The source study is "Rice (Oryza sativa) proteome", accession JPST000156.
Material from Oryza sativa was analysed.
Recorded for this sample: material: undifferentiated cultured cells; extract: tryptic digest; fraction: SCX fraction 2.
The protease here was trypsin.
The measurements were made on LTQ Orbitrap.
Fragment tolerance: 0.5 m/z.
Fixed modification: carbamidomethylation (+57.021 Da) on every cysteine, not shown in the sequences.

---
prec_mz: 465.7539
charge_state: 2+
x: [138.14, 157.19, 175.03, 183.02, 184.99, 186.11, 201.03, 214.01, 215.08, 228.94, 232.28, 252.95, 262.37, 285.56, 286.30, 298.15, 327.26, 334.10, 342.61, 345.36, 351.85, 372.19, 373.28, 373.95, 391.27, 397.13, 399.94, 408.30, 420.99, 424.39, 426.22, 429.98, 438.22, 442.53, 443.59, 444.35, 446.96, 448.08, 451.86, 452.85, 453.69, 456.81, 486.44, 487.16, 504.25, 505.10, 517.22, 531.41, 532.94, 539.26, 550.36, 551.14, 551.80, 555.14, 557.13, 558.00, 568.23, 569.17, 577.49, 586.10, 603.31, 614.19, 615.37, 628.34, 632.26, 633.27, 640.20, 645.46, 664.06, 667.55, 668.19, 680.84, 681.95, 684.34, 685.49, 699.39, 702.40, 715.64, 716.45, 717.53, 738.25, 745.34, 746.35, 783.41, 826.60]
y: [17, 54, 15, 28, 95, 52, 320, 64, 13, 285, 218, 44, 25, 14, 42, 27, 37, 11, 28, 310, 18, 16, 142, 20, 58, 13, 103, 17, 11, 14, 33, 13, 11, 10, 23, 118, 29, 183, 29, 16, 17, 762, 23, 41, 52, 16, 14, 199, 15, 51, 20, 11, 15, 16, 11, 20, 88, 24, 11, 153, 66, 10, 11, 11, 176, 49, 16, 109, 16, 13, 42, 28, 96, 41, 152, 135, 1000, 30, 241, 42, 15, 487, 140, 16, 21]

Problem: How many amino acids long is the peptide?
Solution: Residues: 9.

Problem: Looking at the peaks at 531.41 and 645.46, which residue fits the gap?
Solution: Between the peaks lies a gap of 114.05, matching asparagine (N), for which the residue mass is 114.04.

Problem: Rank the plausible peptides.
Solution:
- DLGNSVLGR, almost certain

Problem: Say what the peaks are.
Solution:
m/z 702.40: y7
m/z 456.81: prec-H2O 2+
m/z 201.03: a2
m/z 345.36: y3
m/z 228.94: b2
m/z 232.28: y2
m/z 531.41: y5
m/z 586.10: b6
m/z 685.49: y7-NH3
m/z 699.39: b7
m/z 444.35: y4
m/z 645.46: y6
m/z 568.23: b6-H2O
m/z 157.19: y1-H2O
m/z 286.30: b3
m/z 684.34: y7-H2O
m/z 487.16: b5
m/z 327.26: y3-H2O

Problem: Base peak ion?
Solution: The m/z 702.40 peak is y7, meaning the last 7 residues (GNSVLGR), charge 1+.

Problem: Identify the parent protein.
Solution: Tetratricopeptide repeat protein (OSJNBa0029C15.16, Q8W378), residues 515 to 523; it is shared, with other genes numbering 2.

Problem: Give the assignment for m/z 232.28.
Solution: The peak at m/z 232.28 comes from y2, that is, the last 2 residues (GR), charge 1+.

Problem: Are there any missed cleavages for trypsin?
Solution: None present.